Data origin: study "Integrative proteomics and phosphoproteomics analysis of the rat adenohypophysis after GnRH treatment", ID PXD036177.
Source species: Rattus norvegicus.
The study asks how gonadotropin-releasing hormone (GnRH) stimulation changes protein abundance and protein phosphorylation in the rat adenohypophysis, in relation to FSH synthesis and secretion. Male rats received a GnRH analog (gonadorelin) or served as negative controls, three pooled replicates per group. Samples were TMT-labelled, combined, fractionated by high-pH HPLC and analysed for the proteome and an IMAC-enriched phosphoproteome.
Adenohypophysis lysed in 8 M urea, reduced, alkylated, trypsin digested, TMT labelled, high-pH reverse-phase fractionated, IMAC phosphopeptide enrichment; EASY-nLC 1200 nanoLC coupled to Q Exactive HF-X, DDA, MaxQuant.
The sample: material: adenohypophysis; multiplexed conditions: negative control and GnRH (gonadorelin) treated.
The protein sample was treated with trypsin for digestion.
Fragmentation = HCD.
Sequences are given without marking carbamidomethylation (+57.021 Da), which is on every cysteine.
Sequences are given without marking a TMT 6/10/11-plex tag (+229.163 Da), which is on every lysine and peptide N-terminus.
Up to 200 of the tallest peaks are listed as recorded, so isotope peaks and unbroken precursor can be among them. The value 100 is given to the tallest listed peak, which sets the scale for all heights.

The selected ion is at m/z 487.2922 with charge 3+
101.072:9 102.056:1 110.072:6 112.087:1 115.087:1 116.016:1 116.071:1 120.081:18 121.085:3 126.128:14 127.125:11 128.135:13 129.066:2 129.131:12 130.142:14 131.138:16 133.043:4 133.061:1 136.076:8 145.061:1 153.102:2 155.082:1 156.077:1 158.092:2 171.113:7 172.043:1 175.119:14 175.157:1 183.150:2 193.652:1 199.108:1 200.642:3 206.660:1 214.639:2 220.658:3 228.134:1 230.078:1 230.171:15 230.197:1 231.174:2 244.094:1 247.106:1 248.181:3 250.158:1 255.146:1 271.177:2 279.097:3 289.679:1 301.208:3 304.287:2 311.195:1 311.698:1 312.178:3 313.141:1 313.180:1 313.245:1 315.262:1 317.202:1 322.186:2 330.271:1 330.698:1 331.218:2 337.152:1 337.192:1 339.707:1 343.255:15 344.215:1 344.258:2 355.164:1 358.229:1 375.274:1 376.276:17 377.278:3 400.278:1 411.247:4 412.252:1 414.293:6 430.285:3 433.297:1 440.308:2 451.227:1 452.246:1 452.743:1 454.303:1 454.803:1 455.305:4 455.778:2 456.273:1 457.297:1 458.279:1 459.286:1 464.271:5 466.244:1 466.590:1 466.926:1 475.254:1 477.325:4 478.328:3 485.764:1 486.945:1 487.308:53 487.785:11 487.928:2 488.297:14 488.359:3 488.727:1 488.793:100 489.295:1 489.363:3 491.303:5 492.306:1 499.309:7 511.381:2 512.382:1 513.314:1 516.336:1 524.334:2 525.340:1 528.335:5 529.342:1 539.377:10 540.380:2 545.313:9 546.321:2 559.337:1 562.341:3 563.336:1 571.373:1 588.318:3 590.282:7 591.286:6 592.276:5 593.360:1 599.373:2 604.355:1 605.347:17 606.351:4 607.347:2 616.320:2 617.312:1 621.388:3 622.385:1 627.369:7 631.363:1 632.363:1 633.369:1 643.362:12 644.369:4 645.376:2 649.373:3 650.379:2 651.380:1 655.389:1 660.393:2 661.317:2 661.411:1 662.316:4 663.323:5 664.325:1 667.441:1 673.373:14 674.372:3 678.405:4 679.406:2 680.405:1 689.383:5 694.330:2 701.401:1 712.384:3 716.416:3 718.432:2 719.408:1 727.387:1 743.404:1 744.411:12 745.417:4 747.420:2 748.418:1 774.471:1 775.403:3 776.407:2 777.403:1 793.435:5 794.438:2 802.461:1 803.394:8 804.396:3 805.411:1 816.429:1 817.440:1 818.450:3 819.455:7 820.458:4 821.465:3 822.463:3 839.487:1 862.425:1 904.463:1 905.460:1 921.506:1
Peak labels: 101.072 -> Imm-Q | 110.072 -> Imm-H | 112.087 -> Imm-R-NH3 | 126.128 -> tag reporter | 127.125 -> tag reporter | 128.135 -> tag reporter | 129.131 -> tag reporter | 130.142 -> tag reporter | 131.138 -> tag reporter | 158.092 -> y1-NH3 | 175.119 -> y1 | 230.171 -> intact tag | 231.174 -> intact tag isotope | 311.195 -> y5^2+ | 312.178 -> y2 | 313.180 -> y2 isotope | 315.262 -> a1 | 339.707 -> y6^2+ | 343.255 -> b1 | 344.258 -> b1 isotope | 411.247 -> y3 | 412.252 -> y3 isotope | 440.308 -> b2 | 511.381 -> a3 | 512.382 -> a3 isotope | 524.334 -> y4 | 525.340 -> y4 isotope | 539.377 -> b3 | 540.380 -> b3 isotope | 604.355 -> y5-NH3 | 621.388 -> y5 | 667.441 -> b4 | 678.405 -> y6 | 679.406 -> y6 isotope | 680.405 -> y6 2nd isotope | 793.435 -> y7 | 794.438 -> y7 isotope | 822.463 -> b6-NH3 | 839.487 -> b6 | 904.463 -> y8-NH3 | 905.460 -> y8-NH3 isotope
Hits:
  LPVQN[Deamidated]GPIVHR, probability 0.99
Precursor error: +2.6 ppm; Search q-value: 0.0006; Organism: Rattus norvegicus; Measured neutral mass: 1458.855 Da